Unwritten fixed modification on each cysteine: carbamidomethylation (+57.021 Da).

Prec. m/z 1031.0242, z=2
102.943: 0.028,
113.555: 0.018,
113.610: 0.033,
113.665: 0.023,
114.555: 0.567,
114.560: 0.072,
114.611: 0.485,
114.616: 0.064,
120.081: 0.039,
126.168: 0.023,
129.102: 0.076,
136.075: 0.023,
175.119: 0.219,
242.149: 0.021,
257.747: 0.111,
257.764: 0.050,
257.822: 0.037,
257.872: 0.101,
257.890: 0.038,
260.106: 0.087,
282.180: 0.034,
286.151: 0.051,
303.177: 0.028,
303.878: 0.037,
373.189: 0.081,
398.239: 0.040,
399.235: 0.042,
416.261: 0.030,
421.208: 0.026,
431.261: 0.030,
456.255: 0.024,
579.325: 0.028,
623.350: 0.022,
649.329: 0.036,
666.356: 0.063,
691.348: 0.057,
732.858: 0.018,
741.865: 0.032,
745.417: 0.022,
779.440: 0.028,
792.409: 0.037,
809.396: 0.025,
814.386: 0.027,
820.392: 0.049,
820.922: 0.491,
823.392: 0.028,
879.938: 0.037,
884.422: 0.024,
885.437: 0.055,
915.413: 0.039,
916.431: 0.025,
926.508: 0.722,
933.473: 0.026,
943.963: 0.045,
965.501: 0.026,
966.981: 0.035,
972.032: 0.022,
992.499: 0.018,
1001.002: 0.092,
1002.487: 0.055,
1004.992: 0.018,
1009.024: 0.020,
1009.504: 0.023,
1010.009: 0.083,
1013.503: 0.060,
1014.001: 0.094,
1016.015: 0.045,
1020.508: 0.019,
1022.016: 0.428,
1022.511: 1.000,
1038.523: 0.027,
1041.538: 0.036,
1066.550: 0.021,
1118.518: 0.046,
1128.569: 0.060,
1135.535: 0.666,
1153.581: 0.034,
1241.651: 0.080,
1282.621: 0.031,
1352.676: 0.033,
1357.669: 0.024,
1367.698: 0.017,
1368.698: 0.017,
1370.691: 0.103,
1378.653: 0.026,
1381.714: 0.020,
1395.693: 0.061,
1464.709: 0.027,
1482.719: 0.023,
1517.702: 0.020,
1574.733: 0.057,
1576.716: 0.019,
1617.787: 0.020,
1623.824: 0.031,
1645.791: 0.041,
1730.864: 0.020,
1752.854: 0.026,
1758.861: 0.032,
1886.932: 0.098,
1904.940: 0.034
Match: KYEGGRELSDFISYLQR (near certain)
Mods: none; Elemental formula: C92H141N25O29; Calculated mass: 2060.0327 Da; Precursor mass error: +0.6 ppm; Backbone bonds with an ion: 15 of 16; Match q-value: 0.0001; Protein match: Protein disulfide-isomerase A3 (PDIA3, P30101); Position in protein: 466-482; Taxon: Homo sapiens; Neutral mass: 2060.034 Da
Fragment ions: 120.081 is imm(F), 136.075 is imm(Y), 175.119 is y1, 242.149 is LQ internal, 286.151 is y2-NH3, 303.177 is y2, 399.235 is y3-NH3, 416.261 is y3, 421.208 is b3, 456.255 is GREL internal, 579.325 is y4, 649.329 is y5-NH3, 666.356 is y5, 691.348 is b6, 732.858 is b13-H2O^2, 741.865 is b13^2, 779.440 is y6, 792.409 is y13^2, 814.386 is b14-H2O^2, 820.392 is b7, 820.922 is y14^2, 823.392 is b14^2, 879.938 is b15^2, 885.437 is y15^2, 926.508 is y7, 933.473 is b8, 943.963 is b16^2, 966.981 is y16^2, 1002.487 is b9-H2O, 1020.508 is b9, 1022.016 is precursor-H2O^2, 1022.511 is precursor-NH3^2, 1041.538 is y8, 1118.518 is b10-NH3, 1128.569 is y9, 1135.535 is b10, 1241.651 is y10, 1282.621 is b11, 1352.676 is y11-H2O, 1367.698 is a12, 1368.698 is a12 M+1, 1370.691 is y11, 1378.653 is b12-NH3, 1395.693 is b12, 1464.709 is b13-H2O, 1482.719 is b13, 1617.787 is a14, 1623.824 is y14-NH3, 1645.791 is b14, 1730.864 is a15, 1752.854 is y15-NH3, 1758.861 is b15, 1886.932 is b16

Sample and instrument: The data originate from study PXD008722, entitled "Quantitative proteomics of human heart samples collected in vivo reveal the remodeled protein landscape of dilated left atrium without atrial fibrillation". Taxon: Homo sapiens. Recorded for this sample: material: right atrium biopsy; clinical group: mitral valve regurgitation; fraction: 5. Protease for the digest: trypsin. Mass spectrometer: Q Exactive. Fragmentation method: HCD.